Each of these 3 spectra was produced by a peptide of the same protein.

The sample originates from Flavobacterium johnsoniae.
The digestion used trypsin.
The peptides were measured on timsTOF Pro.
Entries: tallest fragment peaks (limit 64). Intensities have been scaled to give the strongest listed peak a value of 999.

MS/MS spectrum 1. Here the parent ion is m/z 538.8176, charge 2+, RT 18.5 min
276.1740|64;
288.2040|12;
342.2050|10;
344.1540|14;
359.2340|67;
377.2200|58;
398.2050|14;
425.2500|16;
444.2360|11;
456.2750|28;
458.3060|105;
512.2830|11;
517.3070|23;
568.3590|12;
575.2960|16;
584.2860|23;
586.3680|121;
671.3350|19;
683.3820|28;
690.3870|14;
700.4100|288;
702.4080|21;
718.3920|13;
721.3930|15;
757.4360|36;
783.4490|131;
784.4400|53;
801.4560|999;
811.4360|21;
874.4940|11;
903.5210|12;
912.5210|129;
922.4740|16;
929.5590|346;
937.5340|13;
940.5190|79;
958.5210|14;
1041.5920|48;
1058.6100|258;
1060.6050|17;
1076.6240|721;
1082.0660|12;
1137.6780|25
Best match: FKTNQVALR (99%)
Identified fragments:
276.1740: b2
288.2040: y2
359.2340: y3
377.2200: b3
456.2750: y8-H2O++
458.3060: y4
586.3680: y5
683.3820: y6-NH3
700.4100: y6
718.3920: b6
783.4490: y7-H2O
784.4400: y7-NH3
801.4560: y7
912.5210: y8-NH3
929.5590: y8
1076.6240: prec

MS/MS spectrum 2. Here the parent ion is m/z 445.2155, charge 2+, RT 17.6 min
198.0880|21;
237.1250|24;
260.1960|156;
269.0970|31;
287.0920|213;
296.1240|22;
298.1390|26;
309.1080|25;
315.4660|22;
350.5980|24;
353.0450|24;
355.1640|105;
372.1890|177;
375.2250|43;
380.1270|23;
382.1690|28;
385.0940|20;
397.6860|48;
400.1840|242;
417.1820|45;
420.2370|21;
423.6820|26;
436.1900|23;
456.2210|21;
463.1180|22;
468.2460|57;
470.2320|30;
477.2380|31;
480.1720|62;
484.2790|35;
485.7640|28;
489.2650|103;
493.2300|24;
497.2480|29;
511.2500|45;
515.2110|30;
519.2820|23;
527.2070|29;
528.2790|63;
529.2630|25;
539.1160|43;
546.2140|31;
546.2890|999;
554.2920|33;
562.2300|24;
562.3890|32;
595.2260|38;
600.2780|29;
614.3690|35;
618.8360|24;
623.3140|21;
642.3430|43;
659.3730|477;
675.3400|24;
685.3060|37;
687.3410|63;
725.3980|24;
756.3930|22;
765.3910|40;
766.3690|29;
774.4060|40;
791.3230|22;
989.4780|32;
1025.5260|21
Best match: DDLGNDIK (99%)
Identified fragments:
260.1960: y2
375.2250: y3
400.1840: internal-DLGN
489.2650: y4
515.2110: b5
528.2790: y5-H2O
529.2630: y5-NH3
546.2890: y5
642.3430: y6-NH3
659.3730: y6
756.3930: y7-H2O
774.4060: y7

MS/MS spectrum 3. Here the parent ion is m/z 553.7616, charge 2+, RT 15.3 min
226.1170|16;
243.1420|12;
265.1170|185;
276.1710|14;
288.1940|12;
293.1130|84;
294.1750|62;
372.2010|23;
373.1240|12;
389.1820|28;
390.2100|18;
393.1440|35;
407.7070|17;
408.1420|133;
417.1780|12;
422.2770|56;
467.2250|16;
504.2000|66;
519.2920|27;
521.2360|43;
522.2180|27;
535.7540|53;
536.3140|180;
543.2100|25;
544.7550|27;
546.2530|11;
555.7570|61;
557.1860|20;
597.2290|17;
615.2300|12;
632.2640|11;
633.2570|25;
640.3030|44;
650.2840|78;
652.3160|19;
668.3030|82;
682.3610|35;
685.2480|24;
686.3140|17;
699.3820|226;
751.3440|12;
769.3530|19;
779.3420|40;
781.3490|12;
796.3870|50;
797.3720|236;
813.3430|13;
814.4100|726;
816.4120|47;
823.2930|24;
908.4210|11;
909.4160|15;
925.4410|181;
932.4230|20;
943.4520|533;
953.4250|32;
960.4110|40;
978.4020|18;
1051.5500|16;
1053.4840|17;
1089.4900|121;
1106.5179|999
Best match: YEDYNKFK (99%)
Identified fragments:
265.1170: a2
276.1710: y2-H2O
293.1130: b2
393.1440: internal-DYN
407.7070: y6++
408.1420: b3
422.2770: y3
519.2920: y4-NH3
521.2360: internal-DYNK
536.3140: y4
544.7550: prec-H2O++
682.3610: y5-NH3
685.2480: b5
699.3820: y5
813.3430: b6
814.4100: y6
925.4410: y7-H2O
943.4520: y7
960.4110: b7
1106.5179: prec

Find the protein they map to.
Outer membrane protein beta-barrel domain-containing protein (SAMN05444388_102608, A0A1M6WKS6).

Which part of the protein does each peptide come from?
DDLGNDIK (83-90), YEDYNKFK (150-157), FKTNQVALR (156-164).

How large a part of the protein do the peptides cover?
In residues: 23 of 171, or 13%.